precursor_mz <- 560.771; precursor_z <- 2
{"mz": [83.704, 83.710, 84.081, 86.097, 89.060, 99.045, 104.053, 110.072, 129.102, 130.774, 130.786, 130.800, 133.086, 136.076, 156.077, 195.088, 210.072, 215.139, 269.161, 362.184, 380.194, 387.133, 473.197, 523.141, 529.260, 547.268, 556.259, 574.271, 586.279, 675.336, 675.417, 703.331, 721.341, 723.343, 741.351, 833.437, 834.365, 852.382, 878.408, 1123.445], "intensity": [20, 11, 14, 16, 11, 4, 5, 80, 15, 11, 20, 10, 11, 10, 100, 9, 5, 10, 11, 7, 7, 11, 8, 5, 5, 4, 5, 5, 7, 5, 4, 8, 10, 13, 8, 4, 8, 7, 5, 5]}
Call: ELHGHFMLH, probability 0.99
Modifications: none | Chemical formula: C51H73N15O12S | Calculated monoisotopic mass: 1119.5284 Da | Bond coverage: 6 of 8 | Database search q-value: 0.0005 | Stretches of unproven order: E1-L2, G4-H5
Peak annotations: Imm-L/I (86.097) | Imm-M (104.053) | Imm-H (110.072) | y1 (156.077) | internal HG (195.088) | a2 (215.139) | y2 (269.161) | b3-H2O (362.184) | b3 (380.194) | internal GHFM (473.197) | y4-H2O (529.260) | y4 (547.268) | b5-H2O (556.259) | b5 (574.271) | b6-H2O (703.331) | b6 (721.341) | y6 (741.351) | b7-H2O (834.365) | b7 (852.382) | y7 (878.408)

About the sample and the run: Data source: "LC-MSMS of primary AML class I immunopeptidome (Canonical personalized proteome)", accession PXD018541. Species: Homo sapiens. Sample conditions: material: leukemic blasts; clinical group: acute myeloid leukemia; extract: MHC class I peptides. Undigested sample; no protease applied. Acquisition was done on Q Exactive HF.